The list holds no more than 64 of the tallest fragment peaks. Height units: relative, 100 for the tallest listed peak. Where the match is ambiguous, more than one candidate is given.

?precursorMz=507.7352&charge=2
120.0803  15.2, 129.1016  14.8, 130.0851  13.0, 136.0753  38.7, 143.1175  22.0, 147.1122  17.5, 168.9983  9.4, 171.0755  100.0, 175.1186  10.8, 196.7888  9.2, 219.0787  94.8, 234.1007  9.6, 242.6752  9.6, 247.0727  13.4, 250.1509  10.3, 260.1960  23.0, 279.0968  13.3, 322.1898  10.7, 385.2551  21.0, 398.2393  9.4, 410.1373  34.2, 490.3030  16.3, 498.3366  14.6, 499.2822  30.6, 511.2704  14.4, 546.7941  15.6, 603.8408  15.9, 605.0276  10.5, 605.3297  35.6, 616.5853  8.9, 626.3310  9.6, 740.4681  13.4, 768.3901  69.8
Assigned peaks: 147.1122 -> y1; 260.1960 -> y2; 490.3030 -> y4; 605.3297 -> y5; 768.3901 -> y6; 247.0727 -> b2; 410.1373 -> b3; 129.1016 -> y1-H2O; 130.0851 -> y1-NH3; 219.0787 -> a2; 279.0968 -> int YD; 136.0753 -> imm Y
Hits:
- DMYDMVLK [99%]
PTMs: none | Explained intensity: 51% | Backbone bonds with an ion: 5 of 7 | Protein match: Acetyl-CoA carboxylase (pod-2, H2L0M0) | Position in protein: 1919-1926 | Observed mass: 1013.456 Da | Residues the ladder does not order: D1-M2, M5-V6

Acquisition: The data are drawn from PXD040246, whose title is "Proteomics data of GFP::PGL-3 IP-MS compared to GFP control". Biological source: Caenorhabditis elegans. Experimental condition: material: embryos; treatment: heat stress (26 °C); extract: GFP-Trap immunoprecipitation. The proteins were cleaved with trypsin. Instrument used: Orbitrap Exploris 480. Fragmentation used: HCD.